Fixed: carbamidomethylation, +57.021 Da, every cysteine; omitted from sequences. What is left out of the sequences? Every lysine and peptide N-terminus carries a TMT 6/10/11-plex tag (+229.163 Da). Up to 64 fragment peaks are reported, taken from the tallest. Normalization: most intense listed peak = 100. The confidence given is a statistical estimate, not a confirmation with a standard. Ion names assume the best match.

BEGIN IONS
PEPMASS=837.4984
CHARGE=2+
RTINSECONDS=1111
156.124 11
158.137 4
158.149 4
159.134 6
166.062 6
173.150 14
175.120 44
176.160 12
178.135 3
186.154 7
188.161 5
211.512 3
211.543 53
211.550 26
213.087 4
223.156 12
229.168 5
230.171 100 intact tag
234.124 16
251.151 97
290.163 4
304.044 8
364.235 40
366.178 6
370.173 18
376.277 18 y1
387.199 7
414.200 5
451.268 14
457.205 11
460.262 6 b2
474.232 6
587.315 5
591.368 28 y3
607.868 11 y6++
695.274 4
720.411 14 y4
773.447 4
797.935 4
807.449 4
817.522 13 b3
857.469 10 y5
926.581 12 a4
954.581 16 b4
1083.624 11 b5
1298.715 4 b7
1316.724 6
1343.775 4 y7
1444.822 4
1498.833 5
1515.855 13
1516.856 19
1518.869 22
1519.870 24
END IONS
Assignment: TEKHESQK (good)
Modified residues: only the fixed ones
Elemental formula: C64[13C]12H127N16[15N]3O22
Precursor mass error: +6.3 ppm
Backbone bonds with an ion: 6 of 7
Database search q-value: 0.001
Protein match: Src substrate cortactin (Cttn, Q60598)
Organism: Mus musculus
Stretches of unproven order: S6-Q7

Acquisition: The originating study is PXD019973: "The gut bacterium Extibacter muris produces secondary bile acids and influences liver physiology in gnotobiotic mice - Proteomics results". The origin of the sample is Mus musculus. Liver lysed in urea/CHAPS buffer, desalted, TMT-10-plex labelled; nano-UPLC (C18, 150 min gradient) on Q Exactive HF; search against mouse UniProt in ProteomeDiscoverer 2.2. Sample details: material: liver. The proteins had been digested by trypsin. Instrument: Q Exactive HF.